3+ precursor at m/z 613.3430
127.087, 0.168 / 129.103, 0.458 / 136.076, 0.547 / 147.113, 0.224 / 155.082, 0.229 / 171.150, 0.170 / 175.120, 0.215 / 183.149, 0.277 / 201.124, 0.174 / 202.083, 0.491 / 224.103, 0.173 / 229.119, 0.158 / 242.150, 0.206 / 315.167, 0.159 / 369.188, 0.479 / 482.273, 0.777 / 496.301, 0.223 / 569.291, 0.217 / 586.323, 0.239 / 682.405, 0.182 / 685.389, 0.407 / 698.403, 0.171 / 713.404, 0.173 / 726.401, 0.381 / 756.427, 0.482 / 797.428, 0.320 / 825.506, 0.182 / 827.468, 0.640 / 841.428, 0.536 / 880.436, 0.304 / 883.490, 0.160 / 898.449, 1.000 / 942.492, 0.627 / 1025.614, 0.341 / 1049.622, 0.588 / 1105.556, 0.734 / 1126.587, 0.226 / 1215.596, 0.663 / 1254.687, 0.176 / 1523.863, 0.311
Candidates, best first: {"SNIVGIKDTIDSVAHLR": "98%"}
Elemental formula: C79H136N24O26 | Precursor mass error: +0.8 ppm | Matched intensity: 21% | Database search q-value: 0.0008 | Precursor neutral mass: 1837.007 Da | Order taken from the database: S1-N2, V4-I6, T9-I10, S12-V13, A14-L16
Fragment matches: 175.120 [y1+] | 202.083 [b2+] | 315.167 [b3+] | 496.301 [y4+] | 682.405 [y6+] | 797.428 [y7+] | 827.468 [b8+] | 1126.587 [y10+] | 1254.687 [y11+] | 1523.863 [y14+]

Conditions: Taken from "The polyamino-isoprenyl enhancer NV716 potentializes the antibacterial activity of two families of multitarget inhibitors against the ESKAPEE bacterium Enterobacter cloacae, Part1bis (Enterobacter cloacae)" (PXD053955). Material from Enterobacter cloacae was analysed. Recorded for this sample: strain: ATCC 23355; material: cell lysate; extract: streptavidin enrichment of click-labelled proteins. The digesting enzyme was trypsin. Instrument for these spectra: Q Exactive Plus. Fragment m/z values are singly charged equivalents where a charge could be assigned, and as recorded otherwise.